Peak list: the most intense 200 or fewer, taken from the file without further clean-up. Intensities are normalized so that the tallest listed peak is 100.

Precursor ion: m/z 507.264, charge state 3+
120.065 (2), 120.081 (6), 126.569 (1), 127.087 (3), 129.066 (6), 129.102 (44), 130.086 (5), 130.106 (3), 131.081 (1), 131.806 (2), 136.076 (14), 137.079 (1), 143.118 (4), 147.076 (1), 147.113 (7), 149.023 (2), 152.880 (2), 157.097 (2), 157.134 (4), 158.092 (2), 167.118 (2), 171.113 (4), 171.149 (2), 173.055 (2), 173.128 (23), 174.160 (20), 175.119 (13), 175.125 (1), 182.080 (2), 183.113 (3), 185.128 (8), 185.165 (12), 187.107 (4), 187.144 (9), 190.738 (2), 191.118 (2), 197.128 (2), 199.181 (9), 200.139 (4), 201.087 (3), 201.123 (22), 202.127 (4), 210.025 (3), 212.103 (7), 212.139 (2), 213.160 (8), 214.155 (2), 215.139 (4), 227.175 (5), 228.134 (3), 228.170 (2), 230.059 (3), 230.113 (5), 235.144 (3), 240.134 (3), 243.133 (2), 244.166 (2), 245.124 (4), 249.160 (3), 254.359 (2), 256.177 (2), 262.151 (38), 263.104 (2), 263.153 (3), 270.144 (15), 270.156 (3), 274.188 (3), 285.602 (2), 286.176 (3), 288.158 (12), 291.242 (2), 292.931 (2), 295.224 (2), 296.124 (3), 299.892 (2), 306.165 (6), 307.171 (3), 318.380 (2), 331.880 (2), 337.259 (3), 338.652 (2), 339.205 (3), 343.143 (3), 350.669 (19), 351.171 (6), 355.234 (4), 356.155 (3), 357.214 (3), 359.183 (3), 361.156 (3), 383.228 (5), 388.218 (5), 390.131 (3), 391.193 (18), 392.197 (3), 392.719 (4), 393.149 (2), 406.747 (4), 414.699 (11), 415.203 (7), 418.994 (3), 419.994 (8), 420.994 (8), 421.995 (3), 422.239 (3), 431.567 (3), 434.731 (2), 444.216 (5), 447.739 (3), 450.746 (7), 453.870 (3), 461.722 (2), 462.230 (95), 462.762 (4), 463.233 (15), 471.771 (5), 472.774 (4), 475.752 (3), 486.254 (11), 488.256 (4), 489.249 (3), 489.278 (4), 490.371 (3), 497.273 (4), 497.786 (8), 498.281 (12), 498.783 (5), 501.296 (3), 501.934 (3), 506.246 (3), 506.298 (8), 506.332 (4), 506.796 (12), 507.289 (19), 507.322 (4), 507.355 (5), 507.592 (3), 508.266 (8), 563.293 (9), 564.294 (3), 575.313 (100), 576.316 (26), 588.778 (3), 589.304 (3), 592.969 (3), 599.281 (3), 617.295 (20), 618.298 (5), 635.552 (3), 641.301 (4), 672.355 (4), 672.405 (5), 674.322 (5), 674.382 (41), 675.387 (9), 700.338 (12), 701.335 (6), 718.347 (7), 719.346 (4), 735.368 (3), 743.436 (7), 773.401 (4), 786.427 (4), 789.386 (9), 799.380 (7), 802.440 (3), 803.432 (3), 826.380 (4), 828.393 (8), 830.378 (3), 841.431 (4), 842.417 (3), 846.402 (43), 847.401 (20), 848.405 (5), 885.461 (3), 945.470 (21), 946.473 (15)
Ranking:
  KVEEMTQVIAESR (99%)
Molecular formula: C63H110N18O23S; Calculated mass: 1518.7712 Da; Backbone bonds with an ion: 11 of 12; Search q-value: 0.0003; Protein: Large ribosomal subunit protein eL36 (RPL36, A0A1D8PH21); Species: Candida albicans; Order not fixed by the main ion series: K1-V2
Identified fragments: int IA-CO (157.13); y1-NH3+ (158.09); y1+ (175.12); int IA (185.13); int VI-CO (185.17); int QV-CO (200.14); int AE (201.09); int TQ-H2O (212.10); int VI (213.16); int QV (228.13); b2+ (228.17); int TQ (230.11); y2-NH3+ (245.12); y2+ (262.15); y2+ iso1 (263.15); y5++ (288.16); b3-H2O+ (339.21); int MTQ-H2O (343.14); b6-H2O++ (350.67); b6-H2O++ iso1 (351.17); b3+ (357.21); int MTQ (361.16); int EEM (390.13); y3+ (391.19); y3+ iso1 (392.20); y7-H2O++ (392.72); b7-H2O++ (414.70); b7-H2O++ iso1 (415.20); y4-H2O+ (444.22); y4+ (462.23); y4+ iso1 (463.23); b4+ (486.25); y5+ (575.31); y5+ iso1 (576.32); a5+ (589.30); b5-H2O+ (599.28); b5+ (617.30); b5+ iso1 (618.30); y6+ (674.38); y6+ iso1 (675.39); b6-H2O+ (700.34); b6+ (718.35); b6+ iso1 (719.35); y7+ (802.44); b7-H2O+ (828.39); b7+ (846.40); b7+ iso1 (847.40); b7+ iso2 (848.41); b8+ (945.47); b8+ iso1 (946.47)

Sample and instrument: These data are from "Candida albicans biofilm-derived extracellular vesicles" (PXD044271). The biological source of the sample is Candida albicans. Peptides were generated by digestion with trypsin. Source instrument: Q Exactive HF.